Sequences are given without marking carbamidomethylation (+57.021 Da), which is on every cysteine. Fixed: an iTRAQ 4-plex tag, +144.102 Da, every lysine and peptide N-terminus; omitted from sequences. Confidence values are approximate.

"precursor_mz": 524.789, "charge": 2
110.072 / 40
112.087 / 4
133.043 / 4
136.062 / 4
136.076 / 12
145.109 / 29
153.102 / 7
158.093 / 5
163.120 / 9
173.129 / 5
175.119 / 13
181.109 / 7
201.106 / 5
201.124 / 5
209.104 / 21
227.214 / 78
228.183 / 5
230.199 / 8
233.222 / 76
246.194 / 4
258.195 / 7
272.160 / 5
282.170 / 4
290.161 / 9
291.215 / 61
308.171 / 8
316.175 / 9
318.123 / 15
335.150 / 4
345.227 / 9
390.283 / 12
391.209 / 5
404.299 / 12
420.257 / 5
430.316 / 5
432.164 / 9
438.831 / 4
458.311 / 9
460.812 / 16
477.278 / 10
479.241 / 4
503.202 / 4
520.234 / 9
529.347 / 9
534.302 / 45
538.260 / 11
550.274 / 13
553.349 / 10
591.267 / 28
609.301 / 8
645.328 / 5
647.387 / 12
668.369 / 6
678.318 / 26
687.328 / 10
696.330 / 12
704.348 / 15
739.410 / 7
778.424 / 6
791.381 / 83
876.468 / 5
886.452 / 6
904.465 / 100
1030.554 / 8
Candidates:
1) LSIAANCR (confidence 0.99)
PTMs: only the fixed ones; Molecular formula: C40[13C]3H77N14[15N]O13S; Matched intensity: 28%; Neutral mass: 1047.563 Da; Residues the ladder does not order: A5-N6
Peak assignments:
112.087: immonium R-NH3
133.043: immonium C(cam)
145.109: intact tag
158.093: y1-NH3
175.119: y1
230.199: a1
258.195: b1
272.160: int(SIA)
318.123: y2-NH3
335.150: y2
345.227: b2
430.316: a3
432.164: y3-NH3
458.311: b3
503.202: y4-NH3
520.234: y4
529.347: b4
591.267: y5
687.328: y6-NH3
704.348: y6
791.381: y7

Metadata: Source species: Neisseria gonorrhoeae. Recorded for this sample: material: cells; medium: GC agar; time: 20 h growth; extract: whole-cell lysate, tryptic peptides; itraq channels: reference strain ATCC 49226 (114) and three cephalosporin-resistant clinical isolates (115, 116, 117). Protease used: trypsin. MS instrument: Q Exactive.